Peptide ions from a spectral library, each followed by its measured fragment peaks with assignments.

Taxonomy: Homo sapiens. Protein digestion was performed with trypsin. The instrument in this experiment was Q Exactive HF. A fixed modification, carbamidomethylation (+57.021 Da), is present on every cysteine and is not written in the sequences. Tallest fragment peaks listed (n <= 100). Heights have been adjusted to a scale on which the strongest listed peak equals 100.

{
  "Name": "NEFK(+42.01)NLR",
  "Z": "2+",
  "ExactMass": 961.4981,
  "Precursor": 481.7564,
  "mz_values": [126.092,88.040,120.081,237.110,719.418,572.352,84.081,216.098,402.246,175.119,87.056,102.055,70.066,226.082,463.180,86.097,267.119,244.093,858.445,530.303,84.045,288.203,199.071,104.053,110.071,129.102,70.029,309.131,181.061,421.168,157.061,251.100,147.113,229.119,385.218,185.056,415.236,171.077,522.776,463.740,231.113,260.194,318.180,130.086,582.333,136.076,129.066,101.071,237.080,339.098,360.211,929.643,365.206,234.145,300.434,237.075,343.514,115.050,82.415,70.898],
  "intensity_values": [100,56,56,56,55,54,43,41,39,33,29,28,28,24,24,21,20,20,20,19,18,18,18,15,15,14,12,10,10,9,9,8,8,8,8,7,7,7,7,6,6,6,6,6,6,6,6,6,6,6,5,5,5,5,5,5,5,4,4,4],
  "assignment": ["Imm-K(ac)-NH3","","Imm-F","","y(5)+","y(4)+","","a(2)+","y(3)+","y(1)+","a(1)+","Imm-E","","b(2)-H2O+","","Imm-L/I","","b(2)+","","","Imm-E-H2O","y(2)+","","","","","","","","","","","","","y(3)-NH3+","","","","","","","","","","","","","","","","y(5)++","","","","","","","","",""]
}
Match confidence: secure

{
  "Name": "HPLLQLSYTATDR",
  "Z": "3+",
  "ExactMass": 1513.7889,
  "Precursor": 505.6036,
  "mz_values": [136.076,110.072,782.417,586.297,175.119,589.345,563.274,462.231,461.288,418.993,235.119,120.081,183.150,423.234,269.162,239.114,304.098,726.343,330.195,708.334,352.198,813.377,126.092,587.292,877.255,258.136,147.569,145.918],
  "intensity_values": [100,55,50,45,44,41,40,39,36,32,32,31,31,30,28,28,27,23,20,20,19,19,19,17,17,16,15,13],
  "assignment": ["Imm-Y","Imm-H","","","y(1)+","b(5)+","y(5)+","y(4)+","b(4)+","","b(2)+","","","","","","","y(6)+","b(3)-H2O+","y(6)-H2O+","","y(7)+","","","","","",""]
}
Match confidence: secure

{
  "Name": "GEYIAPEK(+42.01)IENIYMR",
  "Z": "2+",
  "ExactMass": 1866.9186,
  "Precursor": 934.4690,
  "mz_values": [1334.678,136.075,350.133,1405.706,667.842,249.160,938.484,696.340,258.110,825.385,469.219,421.173,187.072,463.219,397.204,363.499,364.207,521.277,312.021,668.353,222.321,136.586,136.066],
  "intensity_values": [100,51,50,35,21,20,15,14,13,12,12,12,11,11,11,10,10,10,10,9,9,9,8],
  "assignment": ["y(10)+","Imm-Y","b(3)+","y(11)+","y(10)++","","y(7)+","y(5)+","","y(6)+","y(3)+","","b(2)+","b(4)+","internal PEK(+42.01)","","","","","","","",""]
}
Match confidence: secure